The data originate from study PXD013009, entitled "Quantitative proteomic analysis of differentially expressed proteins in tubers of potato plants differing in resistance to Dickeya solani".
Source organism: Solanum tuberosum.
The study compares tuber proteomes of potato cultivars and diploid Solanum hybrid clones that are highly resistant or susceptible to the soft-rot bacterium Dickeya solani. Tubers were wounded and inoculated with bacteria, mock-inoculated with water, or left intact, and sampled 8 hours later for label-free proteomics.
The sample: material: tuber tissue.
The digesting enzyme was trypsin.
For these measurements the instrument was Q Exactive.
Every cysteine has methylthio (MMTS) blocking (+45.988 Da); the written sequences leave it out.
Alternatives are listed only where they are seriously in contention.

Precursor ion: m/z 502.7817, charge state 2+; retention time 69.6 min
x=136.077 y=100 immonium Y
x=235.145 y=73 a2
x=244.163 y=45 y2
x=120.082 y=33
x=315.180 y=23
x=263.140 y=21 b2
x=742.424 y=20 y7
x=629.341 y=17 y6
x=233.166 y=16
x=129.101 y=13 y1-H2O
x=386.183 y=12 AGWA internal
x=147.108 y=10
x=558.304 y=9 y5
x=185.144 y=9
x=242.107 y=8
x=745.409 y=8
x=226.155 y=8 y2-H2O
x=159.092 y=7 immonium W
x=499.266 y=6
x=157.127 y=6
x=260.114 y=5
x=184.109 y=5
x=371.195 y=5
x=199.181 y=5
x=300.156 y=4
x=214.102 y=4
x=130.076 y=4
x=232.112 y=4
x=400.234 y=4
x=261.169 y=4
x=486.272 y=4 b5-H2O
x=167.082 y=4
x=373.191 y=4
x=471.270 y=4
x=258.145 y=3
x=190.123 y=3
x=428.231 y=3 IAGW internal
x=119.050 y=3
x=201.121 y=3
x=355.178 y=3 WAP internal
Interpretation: YVIAGWAPK
Match probability: 0.99
Runners-up: none
Modified residues: none
Molecular formula: C50H73N11O11
Monoisotopic mass: 1003.5491 Da
Mass error: -0.3 ppm
Intensity explained: 64%
Backbone bonds with an ion: 4 of 8
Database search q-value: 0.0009
Residues the ladder does not order: Y1-V2, G5-A7, P8-K9